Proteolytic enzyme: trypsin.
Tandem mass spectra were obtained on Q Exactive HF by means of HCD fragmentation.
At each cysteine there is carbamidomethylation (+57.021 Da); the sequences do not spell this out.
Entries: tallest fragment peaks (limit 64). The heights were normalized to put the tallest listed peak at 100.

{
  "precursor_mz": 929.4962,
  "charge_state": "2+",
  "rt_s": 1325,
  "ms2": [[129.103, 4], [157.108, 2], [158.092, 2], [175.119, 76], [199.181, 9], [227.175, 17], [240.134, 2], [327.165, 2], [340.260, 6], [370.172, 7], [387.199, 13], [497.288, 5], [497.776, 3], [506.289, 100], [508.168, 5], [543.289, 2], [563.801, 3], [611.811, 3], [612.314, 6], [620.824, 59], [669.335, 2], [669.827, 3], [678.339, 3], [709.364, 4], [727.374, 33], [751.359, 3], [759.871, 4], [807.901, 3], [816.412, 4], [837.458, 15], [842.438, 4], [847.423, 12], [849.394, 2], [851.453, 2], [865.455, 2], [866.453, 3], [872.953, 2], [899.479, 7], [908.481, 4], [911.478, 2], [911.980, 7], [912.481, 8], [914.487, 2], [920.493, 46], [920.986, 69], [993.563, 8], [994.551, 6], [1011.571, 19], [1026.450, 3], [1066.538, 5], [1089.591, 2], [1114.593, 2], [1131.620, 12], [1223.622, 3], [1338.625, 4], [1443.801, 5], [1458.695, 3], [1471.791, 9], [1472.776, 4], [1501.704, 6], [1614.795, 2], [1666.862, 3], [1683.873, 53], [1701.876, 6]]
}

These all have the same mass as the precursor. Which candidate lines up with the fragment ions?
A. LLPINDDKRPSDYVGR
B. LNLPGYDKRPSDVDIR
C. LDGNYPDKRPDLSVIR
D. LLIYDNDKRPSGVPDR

Answer: D
Matching the b and y ions to the spectrum gives 6 for A, 4 for B, 4 for C and 19 for D.

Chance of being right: 99%
Matched peaks: 157.108 y(1)-H2O; 158.092 y(1)-NH3; 175.119 y(1); 199.181 a(2); 227.175 b(2); 340.260 b(3); 370.172 y(3)-NH3; 387.199 y(3); 497.288 y(9)-H2O^2; 497.776 y(9)-NH3^2; 506.289 y(9)^2; 508.168 int YDND; 543.289 y(5); 563.801 y(10)^2; 612.314 y(6)-H2O; 620.824 y(11)^2; 669.335 y(12)-H2O^2; 669.827 y(12)-NH3^2; 678.339 y(12)^2; 709.364 y(7)-H2O; 727.374 y(7); 751.359 y(13)-NH3^2; 759.871 y(13)^2; 807.901 y(14)-NH3^2; 816.412 y(14)^2; 842.438 b(15)^2; 847.423 b(7); 866.453 y(8)-NH3; 872.953 y(15)^2; 920.493 precursor-H2O^2; 920.986 precursor-NH3^2; 993.563 y(9)-H2O; 994.551 y(9)-NH3; 1011.571 y(9); 1114.593 b(9)-NH3; 1131.620 b(9); 1223.622 y(11)-NH3; 1443.801 a(13); 1471.791 b(13); 1501.704 y(13)-NH3; 1614.795 y(14)-NH3; 1683.873 b(15)